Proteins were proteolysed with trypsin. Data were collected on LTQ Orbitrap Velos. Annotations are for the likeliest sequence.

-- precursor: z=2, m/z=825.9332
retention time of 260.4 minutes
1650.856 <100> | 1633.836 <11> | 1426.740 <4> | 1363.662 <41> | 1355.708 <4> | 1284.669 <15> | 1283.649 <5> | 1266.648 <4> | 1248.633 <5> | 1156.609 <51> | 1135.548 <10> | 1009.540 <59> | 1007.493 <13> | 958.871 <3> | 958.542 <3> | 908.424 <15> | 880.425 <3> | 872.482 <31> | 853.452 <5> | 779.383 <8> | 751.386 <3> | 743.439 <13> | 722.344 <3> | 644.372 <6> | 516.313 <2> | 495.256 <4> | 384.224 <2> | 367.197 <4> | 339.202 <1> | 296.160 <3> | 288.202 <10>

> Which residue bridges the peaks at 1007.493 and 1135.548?
The gap equals 128.055 and corresponds to glutamine (Q), which has a residue mass of 128.059.

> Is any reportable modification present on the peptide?
The answer is yes: cyclisation to pyroglutamate on the N-terminus.

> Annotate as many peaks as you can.
288.202 (y(2)), 296.160 (b(3)), 339.202 (a(4)), 367.197 (b(4)), 384.224 (internal LAAQ), 495.256 (b(5)), 516.313 (y(4)), 644.372 (y(5)), 743.439 (y(6)), 751.386 (a(7)), 779.383 (b(7)), 872.482 (y(7)), 880.425 (a(8)), 908.424 (b(8)), 1007.493 (b(9)), 1009.540 (y(8)), 1135.548 (b(10)), 1156.609 (y(9)), 1248.633 (b(11)), 1266.648 (y(10)-H2O), 1284.669 (y(10)), 1355.708 (y(11)), 1363.662 (b(12)), 1426.740 (y(12)), 1650.856 (parent)

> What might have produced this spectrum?
(pyro)-QLAAQFHEVQLDLR
ID confidence: very high, 99%

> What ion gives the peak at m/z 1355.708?
The peak at m/z 1355.708 is assigned to y(11), which represents the last 11 residues (AQFHEVQLDLR), charge 1+.